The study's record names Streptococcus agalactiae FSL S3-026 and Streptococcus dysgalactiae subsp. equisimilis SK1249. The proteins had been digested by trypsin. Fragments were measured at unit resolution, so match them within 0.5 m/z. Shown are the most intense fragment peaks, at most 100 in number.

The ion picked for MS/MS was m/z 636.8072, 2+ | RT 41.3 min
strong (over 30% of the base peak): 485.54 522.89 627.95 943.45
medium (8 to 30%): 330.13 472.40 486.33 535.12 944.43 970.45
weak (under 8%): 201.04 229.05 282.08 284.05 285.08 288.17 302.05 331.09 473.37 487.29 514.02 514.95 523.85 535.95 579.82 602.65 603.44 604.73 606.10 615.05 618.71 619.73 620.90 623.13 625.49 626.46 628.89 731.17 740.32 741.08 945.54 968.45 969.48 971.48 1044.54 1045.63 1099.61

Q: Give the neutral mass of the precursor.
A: In daltons, 1271.600, from (m/z − 1.00728) × 2.

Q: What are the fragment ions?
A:
201.04	a2
229.05	b2
288.17	y2
330.13	b3
472.40	y8(2+)
522.89	y9(2+)
603.44	y5
627.95	precursor-18(2+)
943.45	y8
944.43	y8 iso1
1044.54	y9
1045.63	y9 iso1

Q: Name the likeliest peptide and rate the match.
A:
#1 DLTPDQEDAIR (99%)

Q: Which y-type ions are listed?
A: y2, y5, y8 and y9.

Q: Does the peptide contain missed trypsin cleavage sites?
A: Missed cleavages: none.

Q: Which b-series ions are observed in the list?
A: b2 and b3.